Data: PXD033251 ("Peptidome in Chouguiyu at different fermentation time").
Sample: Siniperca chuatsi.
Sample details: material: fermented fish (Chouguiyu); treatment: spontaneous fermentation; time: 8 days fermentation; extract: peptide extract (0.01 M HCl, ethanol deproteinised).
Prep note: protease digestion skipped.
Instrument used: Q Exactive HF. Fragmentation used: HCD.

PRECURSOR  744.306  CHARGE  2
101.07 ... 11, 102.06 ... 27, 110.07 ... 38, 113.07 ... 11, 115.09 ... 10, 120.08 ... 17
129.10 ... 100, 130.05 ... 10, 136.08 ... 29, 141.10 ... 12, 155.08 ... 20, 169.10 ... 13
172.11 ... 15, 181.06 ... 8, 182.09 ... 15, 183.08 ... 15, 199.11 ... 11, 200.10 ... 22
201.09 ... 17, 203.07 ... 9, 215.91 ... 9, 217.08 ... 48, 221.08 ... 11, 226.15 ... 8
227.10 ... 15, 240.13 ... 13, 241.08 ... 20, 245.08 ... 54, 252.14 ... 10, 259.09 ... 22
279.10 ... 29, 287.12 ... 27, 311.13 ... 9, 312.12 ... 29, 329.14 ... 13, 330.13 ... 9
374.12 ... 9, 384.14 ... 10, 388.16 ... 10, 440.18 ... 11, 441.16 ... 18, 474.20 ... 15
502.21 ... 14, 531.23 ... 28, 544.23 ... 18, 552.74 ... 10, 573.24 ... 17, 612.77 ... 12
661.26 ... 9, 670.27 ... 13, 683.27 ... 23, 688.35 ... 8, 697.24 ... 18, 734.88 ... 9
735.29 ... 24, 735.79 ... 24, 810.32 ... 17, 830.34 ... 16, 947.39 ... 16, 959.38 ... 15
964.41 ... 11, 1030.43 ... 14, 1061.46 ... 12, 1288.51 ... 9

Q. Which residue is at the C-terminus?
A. That is methionine (M).

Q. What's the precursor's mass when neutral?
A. 1486.597 Da, from (m/z − 1.00728) × 2.

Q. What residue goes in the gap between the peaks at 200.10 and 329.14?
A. Between the peaks lies a gap of 129.04, matching glutamate (E), for which the residue mass is 129.04.

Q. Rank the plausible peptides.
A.
#1 QAEEAEEQANTHM 99%

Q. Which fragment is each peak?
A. a1 at 101.07; Imm-E at 102.06; Imm-H at 110.07; a2 at 172.11; b2-H2O at 182.09; b2-NH3 at 183.08; b2 at 200.10; y2 at 287.12; b3-H2O at 311.13; b3-NH3 at 312.12; b3 at 329.14; int AEE at 330.13; y3 at 388.16; b4-H2O at 440.18; b4-NH3 at 441.16; y4 at 502.21; y5 at 573.24; b12-NH3^2+ at 661.26; parent-H2O^2+ at 735.29; parent-NH3^2+ at 735.79; y7 at 830.34; y8 at 959.38; y9 at 1030.43; y11 at 1288.51

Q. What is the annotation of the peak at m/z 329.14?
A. At m/z 329.14: b3, corresponding to the first 3 residues (QAE), charge 1+.

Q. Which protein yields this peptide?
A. Fast skeletal muscle myosin heavy chain isoform 2 (G0YU49), residues 1884 to 1896; it is shared, with other genes numbering 3.